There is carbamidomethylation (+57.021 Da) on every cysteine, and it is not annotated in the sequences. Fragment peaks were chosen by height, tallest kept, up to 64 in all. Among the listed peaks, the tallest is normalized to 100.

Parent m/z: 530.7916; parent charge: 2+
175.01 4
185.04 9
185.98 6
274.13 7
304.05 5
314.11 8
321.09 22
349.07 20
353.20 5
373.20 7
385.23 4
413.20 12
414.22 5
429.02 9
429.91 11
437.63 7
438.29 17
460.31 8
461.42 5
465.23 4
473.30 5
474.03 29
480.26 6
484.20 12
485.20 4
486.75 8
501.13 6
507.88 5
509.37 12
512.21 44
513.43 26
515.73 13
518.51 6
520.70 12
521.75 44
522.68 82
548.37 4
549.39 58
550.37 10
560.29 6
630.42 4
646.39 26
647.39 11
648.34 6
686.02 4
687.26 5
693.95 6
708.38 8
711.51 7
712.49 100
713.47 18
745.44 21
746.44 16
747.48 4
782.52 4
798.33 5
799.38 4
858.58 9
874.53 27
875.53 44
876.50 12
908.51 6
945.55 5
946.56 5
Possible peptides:
- GGAYYPVTVK(+6.02) (prob. 99%)
Modified residues: a heavy SILAC label on K10 | Theoretical neutral mass: 1059.5696 Da | Precursor error: -0.9 ppm | Share of listed intensity explained: 58% | Species: Homo sapiens | Observed mass: 1059.569 Da | Stretches of unproven order: P6-V7, T8-V9
Marked peaks: y3 +TVK(+6.02) 353.20, y5 +PV 549.39, y6 +Y 712.49, y7 +Y 875.53, y7++ 438.29, y8++ +A 474.03, b4 349.07, b5 +Y 512.21, b7 +PV 708.38, b9 +TV 908.51, y7-NH3 858.58, a4 321.09, a5 484.20, precursor-H2O++ 521.75, precursor-NH3++ 522.68, y5 13C 550.37, y6 13C 713.47, y7 13C 876.50

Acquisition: The sample originates from Homo sapiens. Sample details: strain: SiHa; material: cell lysate streptavidin pull-down eluate; time: 48 h after transfection; extract: streptavidin affinity purification; silac mix: SBP-IFITM1 pull-down vs SBP-empty vector pull-down. Digested with trypsin. The mass spectrometer used was LTQ Orbitrap Elite, with CID as the fragmentation method. Fragment tolerance: 0.5 m/z.